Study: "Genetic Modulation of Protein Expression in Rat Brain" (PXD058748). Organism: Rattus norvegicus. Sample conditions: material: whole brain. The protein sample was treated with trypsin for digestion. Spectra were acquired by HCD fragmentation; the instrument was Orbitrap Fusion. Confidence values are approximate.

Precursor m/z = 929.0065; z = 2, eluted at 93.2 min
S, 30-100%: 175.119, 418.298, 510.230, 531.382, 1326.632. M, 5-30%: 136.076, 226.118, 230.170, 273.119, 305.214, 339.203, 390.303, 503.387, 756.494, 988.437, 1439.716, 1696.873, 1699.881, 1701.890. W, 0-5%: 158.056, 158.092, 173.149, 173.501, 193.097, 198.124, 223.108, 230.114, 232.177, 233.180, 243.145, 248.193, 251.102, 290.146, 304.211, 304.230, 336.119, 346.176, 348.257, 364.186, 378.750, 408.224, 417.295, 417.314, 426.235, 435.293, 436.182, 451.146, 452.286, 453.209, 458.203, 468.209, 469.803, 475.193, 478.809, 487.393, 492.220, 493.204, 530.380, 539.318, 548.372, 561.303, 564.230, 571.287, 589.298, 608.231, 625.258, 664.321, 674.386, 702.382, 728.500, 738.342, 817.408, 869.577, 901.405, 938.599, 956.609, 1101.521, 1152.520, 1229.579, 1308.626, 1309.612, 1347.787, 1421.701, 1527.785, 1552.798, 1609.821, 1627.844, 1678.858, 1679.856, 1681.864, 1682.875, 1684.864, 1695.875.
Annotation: imm. Y (136.076) | y1-NH3 (158.092) | y1 (175.119) | int. PQ-CO (198.124) | int. SY-CO (223.108) | int. PQ (226.118) | int. SY (251.102) | y2-NH3 (273.119) | y2 (290.146) | intact tag (305.214) | int. DGY (336.119) | int. LPQ (339.203) | int. LSY-H2O (346.176) | int. LSY (364.186) | a1 (390.303) | b1 (418.298) | int. PQLS (426.235) | y3-NH3 (436.182) | int. DGYD (451.146) | int. LPQL (452.286) | y3 (453.209) | y4-H2O (492.220) | y4-NH3 (493.204) | a2 (503.387) | y4 (510.230) | b2 (531.382) | int. PQLSY (589.298) | y5-NH3 (608.231) | y5 (625.258) | int. PQLSYL (702.382) | a4 (728.500) | y6 (738.342) | b4 (756.494) | b5 (869.577) | y7 (901.405) | b6-H2O (938.599) | b6 (956.609) | y8 (988.437) | y9 (1101.521) | y10 (1229.579) | y11-H2O (1308.626) | y11-NH3 (1309.612) | y11 (1326.632) | b9 (1347.787) | y12-H2O (1421.701) | y12 (1439.716)
ID: [+304.2071]-LLPQLSYLDGYDR (firm)
Mods: a TMTpro tag on the N-terminus
Molecular formula: C79[13C]7H134N18[15N]2O25
Calculated mass: 1856.0005 Da
Backbone bonds with an ion: 12 of 12
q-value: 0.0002
Source protein: Acidic leucine-rich nuclear phosphoprotein 32 family member B (Anp32b, Q9EST6)
Species: Rattus norvegicus
Precursor neutral mass: 1855.998 Da